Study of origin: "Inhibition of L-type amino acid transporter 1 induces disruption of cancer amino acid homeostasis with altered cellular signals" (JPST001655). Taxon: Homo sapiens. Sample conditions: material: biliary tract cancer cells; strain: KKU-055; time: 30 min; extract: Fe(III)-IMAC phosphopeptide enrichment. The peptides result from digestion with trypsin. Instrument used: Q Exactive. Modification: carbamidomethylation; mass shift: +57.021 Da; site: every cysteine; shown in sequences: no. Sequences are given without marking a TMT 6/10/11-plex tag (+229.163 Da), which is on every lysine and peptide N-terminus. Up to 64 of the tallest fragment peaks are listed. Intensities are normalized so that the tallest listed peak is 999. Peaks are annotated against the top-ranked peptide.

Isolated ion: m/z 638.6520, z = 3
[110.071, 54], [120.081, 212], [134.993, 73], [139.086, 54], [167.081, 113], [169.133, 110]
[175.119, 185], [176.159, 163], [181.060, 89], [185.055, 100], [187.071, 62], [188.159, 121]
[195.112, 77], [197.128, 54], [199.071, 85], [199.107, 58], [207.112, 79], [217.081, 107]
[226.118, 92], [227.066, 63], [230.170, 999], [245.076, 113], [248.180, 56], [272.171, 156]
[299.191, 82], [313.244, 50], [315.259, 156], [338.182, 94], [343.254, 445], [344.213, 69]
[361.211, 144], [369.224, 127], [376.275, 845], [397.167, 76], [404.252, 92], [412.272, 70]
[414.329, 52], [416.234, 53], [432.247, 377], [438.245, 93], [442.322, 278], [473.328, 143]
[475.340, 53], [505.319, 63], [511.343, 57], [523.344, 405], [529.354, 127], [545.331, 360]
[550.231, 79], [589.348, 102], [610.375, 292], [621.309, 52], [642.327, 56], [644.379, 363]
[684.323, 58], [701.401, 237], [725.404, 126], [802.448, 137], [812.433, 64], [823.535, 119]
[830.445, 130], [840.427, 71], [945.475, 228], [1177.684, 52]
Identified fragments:
376.275  y1 +K
523.344  y2 +F
610.375  y3 +S
725.404  y4 +D
840.427  y5 +D
343.254  b1 +I
442.322  b2 +V
529.354  b3 +S
644.379  b4 +D
701.401  b5 +G
830.445  b6 +E
945.475  b7 +D
511.343  b3-18
812.433  b6-18
315.259  a1
414.329  a2
802.448  a6
187.071  internal GE
217.081  internal ED-28
227.066  internal ED-18
245.076  internal ED
120.081  immonium F
230.170  whole tag
Top hit: IVSDGEDEDDSFK
Certainty: 0.99
Modifications: only the fixed ones; Chemical formula: C76[13C]8H130N16[15N]2O32; Calculated mass: 1912.9308 Da; Cleavages seen: 12 of 12; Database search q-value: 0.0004; Protein match: DNA excision repair protein ERCC-6-like (ERCC6L, Q2NKX8); Protein positions: 1026-1038; Measured neutral mass: 1912.934 Da